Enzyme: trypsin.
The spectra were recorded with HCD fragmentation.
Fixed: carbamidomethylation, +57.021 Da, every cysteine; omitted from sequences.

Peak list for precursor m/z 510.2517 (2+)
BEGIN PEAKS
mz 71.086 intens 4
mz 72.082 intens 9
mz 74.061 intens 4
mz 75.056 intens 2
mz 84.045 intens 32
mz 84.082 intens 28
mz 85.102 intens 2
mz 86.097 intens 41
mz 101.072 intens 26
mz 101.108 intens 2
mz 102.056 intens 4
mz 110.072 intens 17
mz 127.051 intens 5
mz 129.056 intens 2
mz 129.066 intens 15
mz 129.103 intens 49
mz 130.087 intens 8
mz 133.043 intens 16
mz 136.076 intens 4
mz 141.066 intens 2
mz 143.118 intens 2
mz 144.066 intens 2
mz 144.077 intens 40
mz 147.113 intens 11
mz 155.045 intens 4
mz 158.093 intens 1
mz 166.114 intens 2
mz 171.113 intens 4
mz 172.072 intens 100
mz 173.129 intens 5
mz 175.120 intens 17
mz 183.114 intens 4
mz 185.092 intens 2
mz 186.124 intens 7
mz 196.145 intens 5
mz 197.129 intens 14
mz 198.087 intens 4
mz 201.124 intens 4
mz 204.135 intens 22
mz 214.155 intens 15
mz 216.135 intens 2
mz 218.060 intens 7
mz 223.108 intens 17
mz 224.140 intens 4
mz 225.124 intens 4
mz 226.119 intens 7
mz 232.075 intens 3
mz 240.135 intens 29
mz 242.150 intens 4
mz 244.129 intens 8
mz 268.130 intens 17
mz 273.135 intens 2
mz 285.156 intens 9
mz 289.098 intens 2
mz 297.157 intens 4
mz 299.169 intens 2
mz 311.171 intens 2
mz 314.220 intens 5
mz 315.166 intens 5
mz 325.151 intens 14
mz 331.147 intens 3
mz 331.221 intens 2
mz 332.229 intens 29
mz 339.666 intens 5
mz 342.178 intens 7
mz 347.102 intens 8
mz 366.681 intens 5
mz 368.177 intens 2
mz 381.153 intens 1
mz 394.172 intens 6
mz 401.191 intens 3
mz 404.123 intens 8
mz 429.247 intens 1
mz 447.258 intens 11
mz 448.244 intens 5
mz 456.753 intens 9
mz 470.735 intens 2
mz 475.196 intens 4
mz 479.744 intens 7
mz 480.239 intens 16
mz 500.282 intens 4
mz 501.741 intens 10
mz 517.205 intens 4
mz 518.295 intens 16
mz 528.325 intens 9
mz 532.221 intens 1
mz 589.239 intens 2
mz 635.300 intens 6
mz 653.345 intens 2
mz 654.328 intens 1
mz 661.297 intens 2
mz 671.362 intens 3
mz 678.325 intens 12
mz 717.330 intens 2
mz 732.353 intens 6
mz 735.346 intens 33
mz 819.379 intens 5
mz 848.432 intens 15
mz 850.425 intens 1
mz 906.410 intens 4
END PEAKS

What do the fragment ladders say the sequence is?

The 2+ precursor at m/z 510.2517 corresponds to a neutral mass of 1018.489 Da.

Beginning at water plus a proton (19.018), read the y ions from the C-terminus:
y1 147.113: +128.095 = K
y2 204.135: +57.022 = G
y3 332.229: +128.094 = K
y4 447.258: +115.029 = D
y5 518.295: +71.037 = A
y6 678.325: +160.030 = C(+57.02)
y7 735.346: +57.021 = G
y8 848.432: +113.086 = L/I
Between the last y ion and the whole peptide (MH+): 171.06 = a gap that could be G + N

For the b series, read from the N-terminus and start from a proton (1.007):
b? 172.072: +171.065 = a gap that could be G + N
b? 285.156: +113.084 = L/I
b? 342.178: +57.022 = G

The steps fix <171.065>LGCADKGK, where a mass stands for residues that they leave open. Read L as L or I.

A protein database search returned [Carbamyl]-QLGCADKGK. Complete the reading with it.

The gap of 171.065 is [Carbamyl]-Q, calculated 171.064.
Its calculated mass is 1018.487 Da, and the precursor gives 1018.489.

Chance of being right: 0.99
Fragment matches: 84.045 = immonium Q-NH3, 84.082 = immonium K-NH3, 86.097 = immonium L/I, 101.072 = immonium Q, 101.108 = immonium K, 129.103 = y1-H2O, 130.087 = y1-NH3, 133.043 = immonium C(cam), 143.118 = int LG-CO, 144.077 = a1, 147.113 = y1, 171.113 = int LG, 172.072 = b1, 186.124 = y2-H2O, 204.135 = y2, 216.135 = int DK-CO, 218.060 = int GC, 232.075 = int CA, 244.129 = int DK, 268.130 = b2-NH3, 285.156 = b2, 289.098 = int GCA, 314.220 = y3-H2O, 315.166 = int ADK, 325.151 = b3-NH3, 331.147 = int LGC, 332.229 = y3, 339.666 = y6 2+, 342.178 = b3, 347.102 = int CAD, 368.177 = y7 2+, 404.123 = int GCAD, 429.247 = y4-H2O, 447.258 = y4, 475.196 = int CADK, 500.282 = y5-H2O, 501.741 = parent-NH3 2+, 518.295 = y5, 661.297 = y6-NH3, 678.325 = y6, 717.330 = y7-H2O, 735.346 = y7, 848.432 = y8